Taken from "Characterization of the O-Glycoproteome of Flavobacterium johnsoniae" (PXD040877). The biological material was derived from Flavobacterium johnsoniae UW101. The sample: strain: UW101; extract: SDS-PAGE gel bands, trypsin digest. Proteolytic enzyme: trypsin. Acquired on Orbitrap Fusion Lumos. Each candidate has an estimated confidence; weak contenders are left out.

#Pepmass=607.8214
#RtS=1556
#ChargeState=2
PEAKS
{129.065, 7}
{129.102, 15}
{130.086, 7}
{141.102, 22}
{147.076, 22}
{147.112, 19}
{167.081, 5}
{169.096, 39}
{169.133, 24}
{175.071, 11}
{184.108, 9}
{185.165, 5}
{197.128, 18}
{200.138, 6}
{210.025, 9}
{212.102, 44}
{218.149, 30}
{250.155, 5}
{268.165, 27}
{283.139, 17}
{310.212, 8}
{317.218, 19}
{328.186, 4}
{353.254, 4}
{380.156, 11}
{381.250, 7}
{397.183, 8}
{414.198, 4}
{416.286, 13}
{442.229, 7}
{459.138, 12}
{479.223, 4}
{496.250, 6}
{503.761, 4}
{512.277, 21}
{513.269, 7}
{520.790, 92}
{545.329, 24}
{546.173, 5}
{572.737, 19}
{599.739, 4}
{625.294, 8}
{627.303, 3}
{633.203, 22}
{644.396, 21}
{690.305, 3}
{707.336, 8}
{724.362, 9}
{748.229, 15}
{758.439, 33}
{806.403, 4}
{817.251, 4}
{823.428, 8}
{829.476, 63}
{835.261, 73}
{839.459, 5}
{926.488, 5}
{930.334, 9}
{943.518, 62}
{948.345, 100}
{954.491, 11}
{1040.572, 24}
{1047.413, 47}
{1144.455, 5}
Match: SSPNANVEVVAK
Confidence: very strong
Modified residues: none
Chemical formula: C51H87N15O19
Intensity explained: 46%
Cleavages seen: 10 of 11
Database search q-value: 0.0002
Neutral mass: 1213.628 Da
Order taken from the database: none
Labelled peaks: 147.11 (y1) | 218.15 (y2) | 317.22 (y3) | 416.29 (y4) | 545.33 (y5) | 644.40 (y6) | 758.44 (y7) | 829.48 (y8) | 943.52 (y9) | 1040.57 (y10) | 520.79 (y10^2) | 175.07 (b2) | 129.10 (y1-H2O) | 130.09 (y1-NH3) | 200.14 (y2-H2O) | 926.49 (y9-NH3) | 512.28 (y10-NH3^2) | 147.08 (a2) | 283.14 (internal PNA) | 328.19 (internal VEV) | 397.18 (internal PNAN) | 414.20 (internal ANVE) | 442.23 (internal NVEV) | 496.25 (internal PNANV) | 625.29 (internal PNANVE)